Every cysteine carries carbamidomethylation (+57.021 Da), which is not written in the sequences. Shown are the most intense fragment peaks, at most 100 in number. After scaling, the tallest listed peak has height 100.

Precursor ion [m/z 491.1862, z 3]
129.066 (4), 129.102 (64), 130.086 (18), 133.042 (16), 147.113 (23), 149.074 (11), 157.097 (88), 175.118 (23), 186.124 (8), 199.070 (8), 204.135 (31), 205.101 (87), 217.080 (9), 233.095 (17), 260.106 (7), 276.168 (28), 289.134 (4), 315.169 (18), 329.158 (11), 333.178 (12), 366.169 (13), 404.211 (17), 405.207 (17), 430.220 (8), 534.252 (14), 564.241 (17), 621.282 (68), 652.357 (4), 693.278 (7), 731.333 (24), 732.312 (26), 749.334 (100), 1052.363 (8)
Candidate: MCKDEDECAEGK
Probability: 99%
Modified residues: only the fixed ones
Monoisotopic mass: 1470.5425 Da
Error: -3.9 ppm
Matched intensity: 29%
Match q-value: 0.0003
Species: Rattus norvegicus
Residues the ladder does not order: M1-K3, D4-D6
Explained peaks:
mz,ion
129.102,y1-18
130.086,y1-17
133.042,imm C(cam)
147.113,y1
186.124,y2-18
204.135,y2
315.169,y3-18
333.178,y3
404.211,y4
564.241,y5
693.278,y6
1052.363,y9
Probable second peptide in the scan: TMQSEETR (2+), giving y1 175.118, b2 233.095, y3 405.207, y4 534.252, y5 621.282, y6 749.334

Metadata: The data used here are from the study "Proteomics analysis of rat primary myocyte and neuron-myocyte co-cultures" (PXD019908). The specimen is from Rattus norvegicus. The digestion used trypsin. Mass spectrometer: Q Exactive.